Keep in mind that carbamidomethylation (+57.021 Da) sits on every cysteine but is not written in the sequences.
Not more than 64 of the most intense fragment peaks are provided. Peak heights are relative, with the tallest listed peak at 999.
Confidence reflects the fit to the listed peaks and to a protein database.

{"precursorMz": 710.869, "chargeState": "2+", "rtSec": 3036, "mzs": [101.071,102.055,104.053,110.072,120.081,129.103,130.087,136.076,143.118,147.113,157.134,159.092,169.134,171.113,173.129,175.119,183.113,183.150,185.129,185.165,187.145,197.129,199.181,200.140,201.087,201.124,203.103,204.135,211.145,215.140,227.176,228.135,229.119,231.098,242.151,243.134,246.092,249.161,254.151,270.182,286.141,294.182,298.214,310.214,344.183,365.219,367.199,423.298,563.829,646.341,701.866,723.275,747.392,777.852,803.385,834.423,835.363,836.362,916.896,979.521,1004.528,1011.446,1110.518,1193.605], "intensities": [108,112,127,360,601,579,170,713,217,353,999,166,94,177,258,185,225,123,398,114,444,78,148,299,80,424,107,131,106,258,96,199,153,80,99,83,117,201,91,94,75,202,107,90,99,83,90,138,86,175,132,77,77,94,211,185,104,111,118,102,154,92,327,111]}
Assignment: QVVEDLQELYGK (0.90)
Chemical formula: C63H101N15O22 | Calculated mass: 1419.7246 Da | Matched intensity: 24% | Bond coverage: 4 of 11 | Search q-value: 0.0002
Peak identities: y1 (147.113), y2 (204.135), y3 (367.199), y10 (1193.605), b2 (228.135), y1-H2O (129.103), y1-NH3 (130.087), a1 (101.071), a2 (200.140), parent-H2O++ (701.866), E immonium (102.055), Y immonium (136.076)

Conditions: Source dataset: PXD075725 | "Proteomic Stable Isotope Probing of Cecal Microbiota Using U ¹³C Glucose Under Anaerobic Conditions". Sample details: organism: mouse cecal microbiota; treatment: 100% U-13C glucose labelling; medium: deoxygenated M9 medium with 0.3 g/L sodium thioglycolate; setting: anaerobic incubation. Proteolytic enzyme: trypsin. Precursors were fragmented using HCD; instrument: Orbitrap Fusion Lumos.